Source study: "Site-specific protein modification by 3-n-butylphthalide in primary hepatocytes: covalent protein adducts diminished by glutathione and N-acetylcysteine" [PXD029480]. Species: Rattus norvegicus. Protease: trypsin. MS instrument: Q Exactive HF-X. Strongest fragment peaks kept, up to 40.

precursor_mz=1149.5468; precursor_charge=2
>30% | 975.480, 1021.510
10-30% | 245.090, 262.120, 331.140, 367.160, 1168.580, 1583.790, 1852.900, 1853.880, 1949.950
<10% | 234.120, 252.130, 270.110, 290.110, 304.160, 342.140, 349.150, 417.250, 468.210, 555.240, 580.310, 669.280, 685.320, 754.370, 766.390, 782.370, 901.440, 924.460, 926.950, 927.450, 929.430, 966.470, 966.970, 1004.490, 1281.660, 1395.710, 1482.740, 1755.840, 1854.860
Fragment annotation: 304.160 (y2 +ER), 417.250 (y3 +L), 580.310 (y4 +Y), 766.390 (y5 +W), 924.460 (y7 +GT), 1021.510 (y8 +P), 1168.580 (y9 +F), 1281.660 (y10 +L), 1395.710 (y11 +N), 1482.740 (y12 +S), 1583.790 (y13 +T), 1755.840 (y15 +GD), 1852.900 (y16 +P), 926.950 (y16^2+), 1949.950 (y17 +P), 975.480 (y17^2+), 262.120 (b2 +NF), 349.150 (b3 +S), 1004.490 (y8-17), 966.470 (y17-18^2+), 966.970 (y17-17^2+), 245.090 (b2-17), 331.140 (b3-18), 270.110 (int(PGD)), 367.160 (int(PPGD)), 468.210 (int(PPGDT)), 555.240 (int(PPGDTS)), 927.450 (y16^2+ iso1)
Sequence: NFSPPGDTSNLFPGTWYLER
Posterior probability: 99%
Also possible: -
Modifications: none; Chemical formula: C106H148N26O32; Calculated mass: 2297.0753 Da; Precursor error: +1.6 ppm; Intensity explained: 84%; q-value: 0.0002; Neutral mass: 2297.079 Da; Cleavage: one end was not made by the enzyme; Residues the ladder does not order: N1-F2, G6-D7, G14-T15, E19-R20